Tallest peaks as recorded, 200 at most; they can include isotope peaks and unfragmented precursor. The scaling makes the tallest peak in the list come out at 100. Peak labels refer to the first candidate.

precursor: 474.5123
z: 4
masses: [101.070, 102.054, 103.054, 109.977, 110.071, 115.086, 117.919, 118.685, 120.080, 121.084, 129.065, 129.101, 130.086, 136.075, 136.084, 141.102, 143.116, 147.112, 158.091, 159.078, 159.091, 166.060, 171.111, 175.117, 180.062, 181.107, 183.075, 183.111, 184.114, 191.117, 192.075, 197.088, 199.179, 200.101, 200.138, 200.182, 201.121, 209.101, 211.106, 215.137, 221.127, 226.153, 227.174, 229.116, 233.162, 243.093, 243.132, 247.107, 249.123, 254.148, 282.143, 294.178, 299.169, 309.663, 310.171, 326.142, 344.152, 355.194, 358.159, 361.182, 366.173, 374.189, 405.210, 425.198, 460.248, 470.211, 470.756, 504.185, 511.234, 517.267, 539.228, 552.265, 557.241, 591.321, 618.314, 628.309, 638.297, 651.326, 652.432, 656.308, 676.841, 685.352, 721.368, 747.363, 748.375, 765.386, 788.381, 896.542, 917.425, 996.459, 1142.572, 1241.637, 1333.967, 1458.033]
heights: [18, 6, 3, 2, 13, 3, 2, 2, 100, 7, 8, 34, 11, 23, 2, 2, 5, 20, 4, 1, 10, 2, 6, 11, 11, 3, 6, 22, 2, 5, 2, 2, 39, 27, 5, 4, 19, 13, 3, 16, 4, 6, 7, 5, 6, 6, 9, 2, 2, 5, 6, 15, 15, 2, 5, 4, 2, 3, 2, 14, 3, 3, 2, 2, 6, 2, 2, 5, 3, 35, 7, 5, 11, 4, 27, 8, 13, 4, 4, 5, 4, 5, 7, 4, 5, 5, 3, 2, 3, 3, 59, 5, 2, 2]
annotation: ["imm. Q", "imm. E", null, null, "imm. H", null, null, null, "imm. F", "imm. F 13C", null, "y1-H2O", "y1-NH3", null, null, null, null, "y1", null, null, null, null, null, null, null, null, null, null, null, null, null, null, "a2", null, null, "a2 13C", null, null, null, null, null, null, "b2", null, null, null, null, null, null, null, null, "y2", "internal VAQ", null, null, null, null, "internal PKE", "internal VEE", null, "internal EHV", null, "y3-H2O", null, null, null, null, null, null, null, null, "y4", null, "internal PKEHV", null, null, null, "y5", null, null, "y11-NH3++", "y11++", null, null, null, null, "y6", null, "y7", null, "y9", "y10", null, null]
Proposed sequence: LLEVAQVPKEHVEEFK [99%]
Mods: none
Calculated mass: 1894.0200 Da
Mass error: +0.0 ppm
Matched intensity: 46%
Bonds covered: 10 of 15
Protein match: UTP--glucose-1-phosphate uridylyltransferase (DASC09_060970, A0AAV5QXC7)
Protein positions: 297-312
Residues whose order the peaks leave open: E3-A5, P8-K9

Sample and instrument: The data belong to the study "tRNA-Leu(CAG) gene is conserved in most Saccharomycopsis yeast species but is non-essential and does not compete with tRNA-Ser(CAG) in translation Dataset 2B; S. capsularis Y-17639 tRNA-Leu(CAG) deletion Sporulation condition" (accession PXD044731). The sample comes from Saccharomycopsis capsularis. Recorded for this sample: strain: NRRL Y-17639; genotype: tRNA-Leu(CAG) deletion; material: cells; treatment: sporulation condition; medium: YM agar; time: 24 days at 25 °C. Peptides were produced with trypsin as the protease. MS used: Q Exactive. Fragments with a clear isotope pattern were recalculated as singly charged ions.